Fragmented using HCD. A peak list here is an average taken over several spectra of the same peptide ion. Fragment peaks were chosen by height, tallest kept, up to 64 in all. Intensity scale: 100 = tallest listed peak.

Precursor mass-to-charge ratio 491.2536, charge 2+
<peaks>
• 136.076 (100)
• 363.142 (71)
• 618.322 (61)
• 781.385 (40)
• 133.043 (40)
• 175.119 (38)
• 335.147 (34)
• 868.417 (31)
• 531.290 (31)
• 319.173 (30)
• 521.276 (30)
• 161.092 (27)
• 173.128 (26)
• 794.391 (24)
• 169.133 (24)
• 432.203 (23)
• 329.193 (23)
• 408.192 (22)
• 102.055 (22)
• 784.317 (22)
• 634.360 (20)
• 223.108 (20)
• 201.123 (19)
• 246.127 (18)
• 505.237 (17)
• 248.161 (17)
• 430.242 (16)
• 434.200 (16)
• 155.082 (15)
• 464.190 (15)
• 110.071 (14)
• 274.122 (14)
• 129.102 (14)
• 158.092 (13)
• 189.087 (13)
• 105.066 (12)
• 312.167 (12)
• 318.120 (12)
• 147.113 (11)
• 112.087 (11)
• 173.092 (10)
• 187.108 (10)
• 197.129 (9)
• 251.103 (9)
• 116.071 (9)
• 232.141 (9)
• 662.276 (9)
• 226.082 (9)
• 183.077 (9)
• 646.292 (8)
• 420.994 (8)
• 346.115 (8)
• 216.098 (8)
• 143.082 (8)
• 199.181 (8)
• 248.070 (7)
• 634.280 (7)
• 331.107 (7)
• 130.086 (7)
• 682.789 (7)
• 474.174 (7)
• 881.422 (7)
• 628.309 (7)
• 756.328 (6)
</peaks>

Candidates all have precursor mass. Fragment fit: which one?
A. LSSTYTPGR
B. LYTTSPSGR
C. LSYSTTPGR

Which one? C, LSYSTTPGR.

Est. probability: 99%
Identified fragments: 112.087 imm. R-NH3 | 136.076 imm. Y | 158.092 y1-NH3 | 173.128 a2 | 175.119 y1 | 201.123 b2 | 232.141 y2 | 312.167 y3-NH3 | 329.193 y3 | 430.242 y4 | 531.290 y5 | 618.322 y6 | 781.385 y7 | 868.417 y8